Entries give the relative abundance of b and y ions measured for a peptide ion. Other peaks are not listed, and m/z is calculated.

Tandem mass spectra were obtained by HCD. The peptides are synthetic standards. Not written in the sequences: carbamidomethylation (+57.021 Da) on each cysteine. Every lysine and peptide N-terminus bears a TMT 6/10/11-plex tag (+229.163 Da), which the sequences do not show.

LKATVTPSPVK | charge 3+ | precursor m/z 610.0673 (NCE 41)
286.702   19 y3^2
330.218   3 y4^2
343.254   14 b1
350.760   15 b2^2
376.276   82 y1
386.278   28 b3^2
436.802   100 b4^2
475.344   25 y2
486.336   40 b5^2
536.860   34 b6^2
572.397   88 y3
628.903   7 b8^2
659.429   33 y4
700.512   13 b2
756.482   58 y5
771.549   11 b3
857.529   12 y6
872.597   22 b4
956.598   3 y7
971.665   11 b5
1057.646   2 y8
1072.713   9 b6
1128.683   2 y9
1256.798   2 b8

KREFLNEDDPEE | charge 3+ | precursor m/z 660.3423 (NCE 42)
148.060   53 y1
277.103   8 y2
294.218   3 b1^2
372.268   10 b2^2
374.156   27 y3
436.790   17 b3^2
510.324   18 b4^2
566.866   16 b5^2
587.428   7 b1
623.887   44 b6^2
688.409   24 b7^2
745.922   70 b8^2
803.435   100 b9^2
1019.640   2 b4
1246.767   2 b6

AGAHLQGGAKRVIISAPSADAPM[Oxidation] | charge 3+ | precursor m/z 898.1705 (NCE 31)
166.053   9 y1
263.106   100 y2
301.207   2 b1
334.143   8 y3
429.266   2 b3
566.325   2 b4
679.409   3 b5
704.292   3 y7
753.457   2 b11^2
802.991   2 b12^2
807.467   2 b6
859.533   6 b13^2
886.501   1 y15^2
916.075   6 b14^2
959.591   6 b15^2
995.110   12 b16^2
1087.152   3 b18^2
1122.671   4 b19^2
1180.184   53 b20^2
1215.703   34 b21^2

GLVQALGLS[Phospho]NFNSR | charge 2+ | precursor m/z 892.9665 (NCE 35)
175.119   71 y1
262.151   14 y2
287.192   44 b1
376.194   12 y3
400.276   100 b2
499.344   86 b3
523.262   11 y4
627.403   81 b4
637.305   32 y5
698.440   86 b5
811.524   70 b6
868.545   31 b7
981.629   13 b8
1409.739   9 b11

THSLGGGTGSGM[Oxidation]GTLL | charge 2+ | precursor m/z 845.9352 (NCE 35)
245.186   26 y2
331.218   26 b1
468.277   67 b2
470.756   30 b8^2
499.267   46 b9^2
542.783   36 b10^2
555.309   83 b3
571.294   100 b11^2
644.811   51 b12^2
668.393   67 b4
673.322   25 b13^2
723.846   8 b14^2
725.414   62 b5
782.436   45 b6
839.457   53 b7
940.505   38 b8
997.526   33 b9
1084.558   24 b10
1141.580   39 b11
1288.615   7 b12